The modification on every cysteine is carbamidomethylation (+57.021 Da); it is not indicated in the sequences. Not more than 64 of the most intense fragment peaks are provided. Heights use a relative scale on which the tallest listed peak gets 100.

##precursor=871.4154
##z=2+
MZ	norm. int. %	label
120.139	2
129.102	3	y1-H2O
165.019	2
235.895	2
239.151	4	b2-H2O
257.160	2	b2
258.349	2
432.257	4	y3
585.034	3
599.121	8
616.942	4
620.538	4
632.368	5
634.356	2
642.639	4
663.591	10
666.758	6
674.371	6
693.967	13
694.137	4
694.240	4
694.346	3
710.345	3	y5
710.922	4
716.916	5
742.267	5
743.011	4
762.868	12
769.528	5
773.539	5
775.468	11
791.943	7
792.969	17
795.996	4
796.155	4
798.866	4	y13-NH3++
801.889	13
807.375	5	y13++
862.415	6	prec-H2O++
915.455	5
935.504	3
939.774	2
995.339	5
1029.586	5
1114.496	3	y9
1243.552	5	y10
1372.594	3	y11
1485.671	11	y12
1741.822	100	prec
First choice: KQIEETTSDYDREK
P(correct): 90%
Alternatives: none in contention
Modified residues: none | Elemental formula: C72H116N20O30 | Matched intensity: 44% | Bond coverage: 7 of 13 | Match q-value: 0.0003 | Protein: Chaperonin GroEL (groEL, P30718) | Position in protein: 351-364 | Precursor neutral mass: 1740.816 Da

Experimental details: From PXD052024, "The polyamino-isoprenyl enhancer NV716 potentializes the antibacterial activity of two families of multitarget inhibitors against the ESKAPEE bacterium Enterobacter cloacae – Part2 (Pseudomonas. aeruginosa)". Organism: Pseudomonas aeruginosa BWHPSA046. Protease: trypsin. The instrument was Q Exactive Plus. The software merged each recognised isotope cluster into one peak at charge 1.